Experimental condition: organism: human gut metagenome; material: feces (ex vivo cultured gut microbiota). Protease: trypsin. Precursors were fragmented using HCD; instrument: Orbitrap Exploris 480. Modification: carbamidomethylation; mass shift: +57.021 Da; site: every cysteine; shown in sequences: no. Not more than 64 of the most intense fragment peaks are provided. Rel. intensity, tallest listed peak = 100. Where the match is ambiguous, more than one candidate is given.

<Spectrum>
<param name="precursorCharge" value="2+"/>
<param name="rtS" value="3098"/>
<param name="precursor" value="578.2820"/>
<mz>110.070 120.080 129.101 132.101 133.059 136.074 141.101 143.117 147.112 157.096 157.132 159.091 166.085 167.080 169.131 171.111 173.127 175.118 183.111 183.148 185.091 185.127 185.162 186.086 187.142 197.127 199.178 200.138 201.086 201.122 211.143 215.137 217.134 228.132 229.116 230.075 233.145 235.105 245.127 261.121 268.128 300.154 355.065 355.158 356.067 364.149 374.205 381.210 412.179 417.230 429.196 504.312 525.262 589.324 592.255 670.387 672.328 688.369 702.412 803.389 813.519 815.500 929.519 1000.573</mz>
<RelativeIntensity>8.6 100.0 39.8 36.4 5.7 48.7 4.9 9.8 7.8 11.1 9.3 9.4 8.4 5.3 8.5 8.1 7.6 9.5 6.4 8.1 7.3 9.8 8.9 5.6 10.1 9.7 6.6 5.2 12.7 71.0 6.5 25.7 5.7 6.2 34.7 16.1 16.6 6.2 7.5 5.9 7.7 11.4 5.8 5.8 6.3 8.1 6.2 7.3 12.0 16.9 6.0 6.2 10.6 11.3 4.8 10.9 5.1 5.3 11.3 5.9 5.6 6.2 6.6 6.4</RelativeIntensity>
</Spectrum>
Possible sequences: {"DLAEYFPSTI": "confident, 99%"}
Modifications: none
Chemical formula: C54H78N10O18
Calculated monoisotopic mass: 1154.5496 Da
Intensity explained: 54%
Ion assignments:
| m/z | ion |
|---|---|
| 120.08 | imm. F |
| 201.12 | a2 |
| 136.07 | imm. Y |
| 132.10 | y1 |
| 229.12 | b2 |
| 215.14 | y2-H2O |
| 417.23 | y4 |
| 233.15 | y2 |
| 201.09 | internal AE |
| 300.15 | b3 |
| 157.10 | internal PS-CO |
| 185.13 | internal LA |
| 157.13 | internal LA-CO |
| 364.15 | internal AEY |
| 245.13 | internal FP |
| 185.09 | internal PS |
| 429.20 | b4 |
| 167.08 | internal PS-H2O |
| 592.26 | b5 |